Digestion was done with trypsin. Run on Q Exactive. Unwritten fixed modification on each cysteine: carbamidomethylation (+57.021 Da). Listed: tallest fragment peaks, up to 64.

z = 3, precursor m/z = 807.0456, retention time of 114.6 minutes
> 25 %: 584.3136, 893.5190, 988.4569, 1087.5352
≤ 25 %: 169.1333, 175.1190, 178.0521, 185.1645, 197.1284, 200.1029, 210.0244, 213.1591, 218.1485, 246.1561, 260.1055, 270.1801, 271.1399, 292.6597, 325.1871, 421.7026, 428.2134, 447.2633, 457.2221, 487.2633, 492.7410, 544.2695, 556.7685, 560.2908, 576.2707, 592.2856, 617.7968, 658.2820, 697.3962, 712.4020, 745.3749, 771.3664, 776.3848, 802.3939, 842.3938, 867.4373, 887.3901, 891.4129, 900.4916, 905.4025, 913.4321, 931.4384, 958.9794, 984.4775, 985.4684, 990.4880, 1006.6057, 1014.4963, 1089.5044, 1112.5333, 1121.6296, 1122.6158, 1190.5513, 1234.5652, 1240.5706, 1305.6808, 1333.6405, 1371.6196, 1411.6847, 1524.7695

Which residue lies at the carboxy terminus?
Arginine, R.

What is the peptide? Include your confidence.
VLGMGCWTPVQTTGEGGQWQAR
How sure: 99%

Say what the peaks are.
988.4569 -> y9; 802.3939 -> y7; 913.4321 -> y8-H2O; 175.1190 -> y1; 1190.5513 -> y11; 1089.5044 -> y10; 457.2221 -> y8-H2O^2+; 185.1645 -> a2; 887.3901 -> b8-H2O; 931.4384 -> y8; 745.3749 -> y6; 560.2908 -> y4; 905.4025 -> b8; 246.1561 -> y2; 270.1801 -> b3; 213.1591 -> b2; 325.1871 -> PVQ internal
Likely interfering peptide: ARNEPGELFYGVPVDSLSGEQR [z=3] - 576.2707 -> y5; 776.3848 -> y7; 891.4129 -> y8; 990.4880 -> y9; 1014.4963 -> b9; 1087.5352 -> y10